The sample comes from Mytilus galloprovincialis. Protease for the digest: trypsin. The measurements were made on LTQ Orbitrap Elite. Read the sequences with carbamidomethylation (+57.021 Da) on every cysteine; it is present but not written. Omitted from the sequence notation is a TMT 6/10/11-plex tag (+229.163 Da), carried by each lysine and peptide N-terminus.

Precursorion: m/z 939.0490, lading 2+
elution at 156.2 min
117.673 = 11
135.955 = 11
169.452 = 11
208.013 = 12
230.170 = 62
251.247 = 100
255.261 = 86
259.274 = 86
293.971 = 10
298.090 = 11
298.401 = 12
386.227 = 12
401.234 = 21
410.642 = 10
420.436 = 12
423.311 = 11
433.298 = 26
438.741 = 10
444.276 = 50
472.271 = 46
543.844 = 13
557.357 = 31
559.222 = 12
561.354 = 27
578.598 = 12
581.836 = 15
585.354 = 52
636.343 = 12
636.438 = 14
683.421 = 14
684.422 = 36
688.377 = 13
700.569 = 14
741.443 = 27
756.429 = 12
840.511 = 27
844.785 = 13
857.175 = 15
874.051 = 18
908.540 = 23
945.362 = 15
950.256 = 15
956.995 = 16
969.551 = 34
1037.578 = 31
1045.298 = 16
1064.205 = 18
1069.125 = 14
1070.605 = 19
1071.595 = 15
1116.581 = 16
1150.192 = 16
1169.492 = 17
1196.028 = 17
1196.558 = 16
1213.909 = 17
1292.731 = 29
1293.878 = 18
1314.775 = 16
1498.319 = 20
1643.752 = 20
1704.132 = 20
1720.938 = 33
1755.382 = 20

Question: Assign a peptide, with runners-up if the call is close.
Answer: GNAIVGVETFVQGK [99%]

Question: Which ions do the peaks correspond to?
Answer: 433.298: y2, 561.354: y3, 908.540: y6, 1037.578: y7, 1292.731: y10, 401.234: b2, 472.271: b3, 585.354: b4, 684.422: b5, 741.443: b6, 840.511: b7, 969.551: b8, 1070.605: b9, 444.276: a3, 557.357: a4, 230.170: tag ion